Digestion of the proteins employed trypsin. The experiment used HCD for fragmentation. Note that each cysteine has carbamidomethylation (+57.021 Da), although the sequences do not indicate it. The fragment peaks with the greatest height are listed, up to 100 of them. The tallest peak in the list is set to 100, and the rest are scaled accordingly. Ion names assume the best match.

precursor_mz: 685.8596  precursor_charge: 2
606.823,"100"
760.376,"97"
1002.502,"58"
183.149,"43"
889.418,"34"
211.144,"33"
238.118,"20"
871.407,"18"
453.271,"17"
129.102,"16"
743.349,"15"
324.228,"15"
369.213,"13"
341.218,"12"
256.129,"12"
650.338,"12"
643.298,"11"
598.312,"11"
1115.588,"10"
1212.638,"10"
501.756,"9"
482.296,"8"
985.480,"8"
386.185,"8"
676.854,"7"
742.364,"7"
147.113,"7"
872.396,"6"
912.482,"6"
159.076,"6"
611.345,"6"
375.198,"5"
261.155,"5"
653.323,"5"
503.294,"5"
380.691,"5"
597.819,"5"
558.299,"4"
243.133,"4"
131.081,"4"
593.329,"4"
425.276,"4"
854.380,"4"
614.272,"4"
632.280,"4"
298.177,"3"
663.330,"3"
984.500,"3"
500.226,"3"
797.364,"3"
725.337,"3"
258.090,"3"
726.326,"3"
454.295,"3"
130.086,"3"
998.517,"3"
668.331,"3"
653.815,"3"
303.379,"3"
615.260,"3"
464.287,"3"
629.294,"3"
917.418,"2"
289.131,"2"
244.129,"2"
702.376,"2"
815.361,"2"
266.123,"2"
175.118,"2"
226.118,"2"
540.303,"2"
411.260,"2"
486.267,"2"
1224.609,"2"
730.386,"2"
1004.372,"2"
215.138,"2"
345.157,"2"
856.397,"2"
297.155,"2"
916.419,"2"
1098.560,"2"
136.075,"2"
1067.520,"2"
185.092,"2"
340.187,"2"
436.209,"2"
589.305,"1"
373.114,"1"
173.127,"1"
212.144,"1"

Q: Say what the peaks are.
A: 129.10 = y1-H2O | 130.09 = y1-NH3 | 131.08 = a2 | 147.11 = y1 | 159.08 = b2 | 183.15 = int. PI-CO | 185.09 = int. SP | 211.14 = int. PI | 215.14 = int. LE-CO | 238.12 = b3-H2O | 243.13 = int. LE | 244.13 = y2-NH3 | 256.13 = b3 | 258.09 = int. PC | 261.16 = y2 | 289.13 = int. CK | 298.18 = int. SPI | 324.23 = int. PIL | 340.19 = int. LEP | 341.22 = a4 | 369.21 = b4 | 375.20 = y3 | 380.69 = y6 2+ | 386.19 = int. PCK | 411.26 = int. SPIL | 436.21 = y7-H2O 2+ | 453.27 = int. PILE | 464.29 = b5-H2O | 482.30 = b5 | 486.27 = y4-NH3 | 500.23 = int. PCKN | 501.76 = y8 2+ | 503.29 = y4 | 558.30 = y9 2+ | 593.33 = b6-H2O | 597.82 = y10-H2O 2+ | 598.31 = y10-NH3 2+ | 606.82 = y10 2+ | 611.35 = b6 | 614.27 = int. PCKNN | 650.34 = y11 2+ | 663.33 = y5 | 676.85 = prec-H2O 2+ | 743.35 = y6-NH3 | 760.38 = y6 | 871.41 = y7-H2O | 872.40 = y7-NH3 | 889.42 = y7 | 984.50 = y8-H2O | 985.48 = y8-NH3 | 1002.50 = y8 | 1098.56 = y9-NH3 | 1115.59 = y9 | 1212.64 = y10 | 1224.61 = b11

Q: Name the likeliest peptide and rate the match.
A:
#1 ASPILEPCKNNK (0.99)

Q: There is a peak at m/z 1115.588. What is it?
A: At m/z 1115.588: y9, corresponding to the last 9 residues (ILEPCKNNK), charge 1+.

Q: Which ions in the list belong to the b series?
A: b2, b3, b4, b5, b6 and b11.

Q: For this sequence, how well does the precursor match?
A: The computed m/z is 685.8585; the error is therefore +1.6 ppm.